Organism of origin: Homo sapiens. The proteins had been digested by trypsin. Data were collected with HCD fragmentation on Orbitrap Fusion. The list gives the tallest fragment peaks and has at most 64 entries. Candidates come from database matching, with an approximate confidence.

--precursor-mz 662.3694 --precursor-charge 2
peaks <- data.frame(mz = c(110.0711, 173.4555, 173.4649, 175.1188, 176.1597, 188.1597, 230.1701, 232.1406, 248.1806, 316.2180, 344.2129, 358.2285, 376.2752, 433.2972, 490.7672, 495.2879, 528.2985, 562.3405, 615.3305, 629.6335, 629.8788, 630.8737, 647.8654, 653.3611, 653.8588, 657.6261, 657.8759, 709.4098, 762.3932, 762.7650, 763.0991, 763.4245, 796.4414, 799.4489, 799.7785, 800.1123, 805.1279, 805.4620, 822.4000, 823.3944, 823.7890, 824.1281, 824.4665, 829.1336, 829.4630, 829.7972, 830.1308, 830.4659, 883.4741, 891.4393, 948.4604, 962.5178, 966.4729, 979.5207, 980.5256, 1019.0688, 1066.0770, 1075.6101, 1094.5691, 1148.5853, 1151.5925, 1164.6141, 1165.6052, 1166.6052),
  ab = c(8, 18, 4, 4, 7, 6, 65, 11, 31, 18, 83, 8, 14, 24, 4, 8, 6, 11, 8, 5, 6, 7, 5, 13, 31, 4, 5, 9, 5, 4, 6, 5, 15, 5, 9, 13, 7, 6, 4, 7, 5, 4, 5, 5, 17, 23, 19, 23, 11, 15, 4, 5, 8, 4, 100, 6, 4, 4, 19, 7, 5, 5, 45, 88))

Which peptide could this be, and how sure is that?
[+229.1629]-NPSSFEGK[+229.1629]
P(correct): 99%

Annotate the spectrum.
230.17 -> intact tag, 316.22 -> a1, 344.21 -> b1, 376.28 -> y1, 433.30 -> y2, 490.77 -> y7(2+), 528.30 -> b3, 562.34 -> y3, 615.33 -> b4, 653.36 -> prec-H2O(2+), 653.86 -> prec-NH3(2+), 709.41 -> y4, 762.39 -> b5, 796.44 -> y5, 883.47 -> y6, 891.44 -> b6, 948.46 -> b7, 962.52 -> y7-H2O, 980.53 -> y7

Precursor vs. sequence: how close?
By calculation the m/z is 662.3691, which means an error of +0.5 ppm.